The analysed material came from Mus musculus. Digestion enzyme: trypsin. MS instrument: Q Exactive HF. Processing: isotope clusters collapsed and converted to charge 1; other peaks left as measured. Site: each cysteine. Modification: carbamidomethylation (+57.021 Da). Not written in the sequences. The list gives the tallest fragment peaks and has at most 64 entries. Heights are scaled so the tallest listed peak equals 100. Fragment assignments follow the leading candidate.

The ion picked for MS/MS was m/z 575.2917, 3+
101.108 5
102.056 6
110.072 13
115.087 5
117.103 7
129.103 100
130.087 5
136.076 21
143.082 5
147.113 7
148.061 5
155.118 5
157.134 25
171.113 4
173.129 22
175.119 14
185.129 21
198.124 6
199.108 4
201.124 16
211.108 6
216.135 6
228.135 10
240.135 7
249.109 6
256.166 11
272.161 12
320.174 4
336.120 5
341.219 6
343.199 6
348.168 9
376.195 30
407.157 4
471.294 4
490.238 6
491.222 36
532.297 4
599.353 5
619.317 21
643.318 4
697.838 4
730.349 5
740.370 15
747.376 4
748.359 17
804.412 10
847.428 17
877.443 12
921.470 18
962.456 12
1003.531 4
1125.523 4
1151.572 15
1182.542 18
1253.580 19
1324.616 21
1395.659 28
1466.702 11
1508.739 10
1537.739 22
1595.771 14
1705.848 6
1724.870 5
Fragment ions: 175.119: y1+ +R; 376.195: y3+ +NS; 491.222: y4+ +N[Deamidated]; 619.317: y5+ +K; 748.359: y6+ +E; 847.428: y7+ +V; 962.456: y8+ +D; 1125.523: y9+ +Y; 1182.542: y10+ +G; 1253.580: y11+ +A; 1324.616: y12+ +A; 1395.659: y13+ +A; 1508.739: y14+ +L; 1595.771: y15+ +S; 216.135: b2+ +KS; 471.294: b5+ +LAA; 599.353: b7+ +AG; 877.443: b9+ +YD; 730.349: y6-H2O+; 198.124: b2-H2O+; 199.108: b2-NH3+; 101.108: a1+; 115.087: int AA-CO; 143.082: int AA; 157.134: int LA-CO; 173.129: int SL-CO; 185.129: int LA; 201.124: int SL; 256.166: int LAA; 272.161: int SLA; 336.120: int GYD; 343.199: int SLAA; 407.157: int AGYD; 102.056: imm(E); 136.076: imm(Y)
Putative peptide: KSLAAAGYDVEKN[Deamidated]NSR
Reliability: good, 95%
Modified residues: deamidation on N13 | Elemental formula: C72H118N22O27 | Backbone bonds with an ion: 14 of 15 | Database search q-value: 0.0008 | Species: Mus musculus | Order not shown by the fragments: N14-S15